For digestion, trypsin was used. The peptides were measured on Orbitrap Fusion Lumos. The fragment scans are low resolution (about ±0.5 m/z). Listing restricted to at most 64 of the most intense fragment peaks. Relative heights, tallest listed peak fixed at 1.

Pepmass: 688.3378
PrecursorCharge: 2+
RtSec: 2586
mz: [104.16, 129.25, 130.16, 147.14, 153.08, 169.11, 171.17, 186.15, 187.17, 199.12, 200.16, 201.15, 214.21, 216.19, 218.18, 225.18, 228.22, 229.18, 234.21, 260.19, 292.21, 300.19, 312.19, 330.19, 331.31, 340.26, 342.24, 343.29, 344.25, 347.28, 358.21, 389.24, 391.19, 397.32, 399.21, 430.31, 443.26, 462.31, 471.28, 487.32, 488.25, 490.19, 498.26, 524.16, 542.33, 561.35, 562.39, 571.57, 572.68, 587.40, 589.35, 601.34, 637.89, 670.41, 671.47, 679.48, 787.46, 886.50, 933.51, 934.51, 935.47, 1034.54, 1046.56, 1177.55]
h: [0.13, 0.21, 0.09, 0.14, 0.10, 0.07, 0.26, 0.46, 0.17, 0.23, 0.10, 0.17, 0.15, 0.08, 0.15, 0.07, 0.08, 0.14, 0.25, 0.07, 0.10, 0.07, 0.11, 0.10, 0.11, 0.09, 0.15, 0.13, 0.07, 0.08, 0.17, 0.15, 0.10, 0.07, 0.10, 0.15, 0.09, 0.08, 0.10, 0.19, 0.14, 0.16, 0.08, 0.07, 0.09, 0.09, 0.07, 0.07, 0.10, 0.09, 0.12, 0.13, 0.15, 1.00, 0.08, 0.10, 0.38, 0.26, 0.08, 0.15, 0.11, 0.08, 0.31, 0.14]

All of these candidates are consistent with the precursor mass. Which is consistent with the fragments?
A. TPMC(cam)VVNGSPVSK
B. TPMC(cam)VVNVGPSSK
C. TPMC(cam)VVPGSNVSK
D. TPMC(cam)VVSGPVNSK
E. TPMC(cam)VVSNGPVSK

Final answer: E, TPMC(cam)VVSNGPVSK. How many b and y ions match? 15 for A, 14 for B, 14 for C, 15 for D and 17 for E.

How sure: 0.99
Labelled peaks: M immonium = 104.16; y1 = 147.14; a2 = 171.17; b2 = 199.12; y2-18 = 216.19; y2 = 234.21; b3-18 = 312.19; b3 = 330.19; y4 = 430.31; a4 = 462.31; y5 = 487.32; b4 = 490.19; a5 = 561.35; b5 or y11^2 = 589.35; y6 = 601.34; y12^2 = 637.89; b6-18 or y7-18 = 670.41; precursor-18^2 = 679.48; y8 = 787.46; y9 = 886.50; y10 = 1046.56; y11 = 1177.55